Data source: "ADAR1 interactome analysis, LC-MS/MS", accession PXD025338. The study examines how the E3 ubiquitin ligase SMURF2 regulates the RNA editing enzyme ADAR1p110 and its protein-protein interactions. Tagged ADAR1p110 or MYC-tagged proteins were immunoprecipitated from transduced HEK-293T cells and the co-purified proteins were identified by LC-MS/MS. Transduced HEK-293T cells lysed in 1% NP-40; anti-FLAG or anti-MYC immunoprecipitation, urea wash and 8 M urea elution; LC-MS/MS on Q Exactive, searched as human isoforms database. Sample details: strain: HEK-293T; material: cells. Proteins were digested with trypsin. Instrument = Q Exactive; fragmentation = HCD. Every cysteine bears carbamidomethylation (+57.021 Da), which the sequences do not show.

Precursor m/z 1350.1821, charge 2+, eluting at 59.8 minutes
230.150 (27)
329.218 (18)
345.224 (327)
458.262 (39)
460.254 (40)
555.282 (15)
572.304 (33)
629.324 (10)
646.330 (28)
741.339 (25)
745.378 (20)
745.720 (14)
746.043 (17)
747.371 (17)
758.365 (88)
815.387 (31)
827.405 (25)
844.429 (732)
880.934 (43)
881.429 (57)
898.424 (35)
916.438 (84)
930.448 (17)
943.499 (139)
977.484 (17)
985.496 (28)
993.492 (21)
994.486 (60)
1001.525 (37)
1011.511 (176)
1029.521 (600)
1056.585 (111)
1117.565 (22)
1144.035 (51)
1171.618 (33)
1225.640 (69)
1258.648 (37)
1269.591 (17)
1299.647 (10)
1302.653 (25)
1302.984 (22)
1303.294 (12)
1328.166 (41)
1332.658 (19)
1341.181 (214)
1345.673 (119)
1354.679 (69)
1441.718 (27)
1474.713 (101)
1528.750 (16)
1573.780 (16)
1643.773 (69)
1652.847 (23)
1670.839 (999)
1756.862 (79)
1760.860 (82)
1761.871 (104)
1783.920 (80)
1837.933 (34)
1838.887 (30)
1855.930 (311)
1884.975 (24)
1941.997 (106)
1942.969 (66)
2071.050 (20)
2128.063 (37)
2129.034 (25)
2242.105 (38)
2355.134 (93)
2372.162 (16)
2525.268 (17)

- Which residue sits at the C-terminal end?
  Arginine, written R.

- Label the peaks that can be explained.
  b(2) 230.15
b(3) 329.22
y(3) 345.22
b(4) 458.26
y(4) 460.25
b(5)-NH3 555.28
b(5) 572.30
b(6) 629.32
y(5) 646.33
b(7)-NH3 741.34
y(6) 747.37
b(7) 758.37
b(8) 815.39
y(7)-NH3 827.41
y(7) 844.43
b(9)-H2O 898.42
b(9) 916.44
y(8) 943.50
a(10) 1001.53
b(10)-H2O 1011.51
b(10) 1029.52
y(9) 1056.59
y(10) 1171.62
b(12) 1225.64
y(11) 1258.65
y(24)^2 1299.65
parent-H2O^2 1341.18
y(12) 1345.67
b(13) 1354.68
b(14) 1441.72
y(13) 1474.71
b(15) 1528.75
y(14) 1573.78
b(16) 1643.77
y(15) 1670.84
b(17) 1756.86
y(16) 1783.92
b(18)-H2O 1837.93
b(18)-NH3 1838.89
b(18) 1855.93
y(17) 1884.98
y(18) 1942.00
y(19) 2071.05
y(20) 2128.06
y(21) 2242.11
b(22) 2355.13

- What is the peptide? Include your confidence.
  TKVENGEGTIPVESSDIVPTWDGIR
Certainty: almost certain
Next best: -

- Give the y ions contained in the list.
  y3, y4, y5, y6, y7, y8, y9, y10, y11, y12, y13, y14, y15, y16, y17, y18, y19, y20, y21 and y24.